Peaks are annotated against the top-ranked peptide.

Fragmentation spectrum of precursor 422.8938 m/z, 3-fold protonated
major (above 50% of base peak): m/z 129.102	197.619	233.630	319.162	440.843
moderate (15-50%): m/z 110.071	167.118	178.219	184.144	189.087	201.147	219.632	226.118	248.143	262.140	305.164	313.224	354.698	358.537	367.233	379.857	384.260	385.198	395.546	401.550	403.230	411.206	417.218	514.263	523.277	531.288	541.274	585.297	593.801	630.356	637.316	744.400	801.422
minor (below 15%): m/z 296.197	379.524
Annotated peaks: {"y3": 403.230, "y4": 531.288, "y5": 630.356, "y6": 744.400, "y7": 801.422, "b4 2+": 233.630, "b5": 523.277, "b5 2+": 262.140, "b6": 637.316, "b6 2+": 319.162, "y4-NH3": 514.263, "parent-NH3 3+": 417.218, "H immonium": 110.071}
Candidates, best first:
* TRAHGNVQDRI, 0.99
PTMs: none
Theoretical neutral mass: 1265.6589 Da
Precursor mass error: +0.5 ppm
Bonds covered: 5 of 10
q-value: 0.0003
Observed mass: 1265.660 Da

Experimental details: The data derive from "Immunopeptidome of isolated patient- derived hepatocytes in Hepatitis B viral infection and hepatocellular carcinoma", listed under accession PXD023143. The sample is from Homo sapiens. Sample conditions: extract: HLA-I bound peptides (immunoprecipitation). The peptides were analyzed without enzymatic digestion. Fragmentation by HCD; spectra measured on Orbitrap Fusion Lumos.